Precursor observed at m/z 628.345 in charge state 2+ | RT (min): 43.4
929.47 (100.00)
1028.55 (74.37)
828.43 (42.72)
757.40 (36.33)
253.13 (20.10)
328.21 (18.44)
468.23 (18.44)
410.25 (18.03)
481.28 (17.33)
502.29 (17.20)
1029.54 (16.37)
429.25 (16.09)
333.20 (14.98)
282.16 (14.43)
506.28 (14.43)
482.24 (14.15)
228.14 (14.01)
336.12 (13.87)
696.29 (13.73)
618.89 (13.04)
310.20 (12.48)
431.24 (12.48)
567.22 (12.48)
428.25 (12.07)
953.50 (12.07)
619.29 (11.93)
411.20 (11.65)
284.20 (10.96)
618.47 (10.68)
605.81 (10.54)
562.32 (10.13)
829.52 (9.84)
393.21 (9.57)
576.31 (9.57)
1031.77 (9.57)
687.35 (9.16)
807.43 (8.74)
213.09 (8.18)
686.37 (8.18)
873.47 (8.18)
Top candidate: NIVTAAANAPWK (confident)
Mods: none
Formula: C57H90N16O16
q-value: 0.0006
Protein's organism: Chlamydomonas reinhardtii
Labelled peaks: 333.20 [y2]; 686.37 [y6]; 757.40 [y7]; 828.43 [y8]; 929.47 [y9]; 1028.55 [y10]; 228.14 [b2]; 428.25 [b4]; 506.28 [y10-17(2+)]; 562.32 [y11-18(2+)]; 410.25 [b4-18]; 481.28 [b5-18]

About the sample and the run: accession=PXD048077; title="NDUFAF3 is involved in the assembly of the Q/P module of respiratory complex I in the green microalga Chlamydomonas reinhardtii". Biological source: Chlamydomonas reinhardtii. The study asks how mitochondrial complex I, including the ferredoxin bridge and carbonic anhydrase domain, is assembled in Chlamydomonas reinhardtii, focusing on the assembly factor NDUFAF3. Mitochondria from a strain with C-terminally 3xFLAG-tagged NDUFAF3 were used for anti-FLAG immunoprecipitations, compared with wild-type mitochondria. Protein G immunoprecipitations with or without TYKY antibodies were also run, and interacting proteins were identified by mass spectrometry. Conditions of this sample: material: purified mitochondria; extract: immunoprecipitation eluate. Proteins were cut into peptides with trypsin. MS/MS acquired on Q Exactive.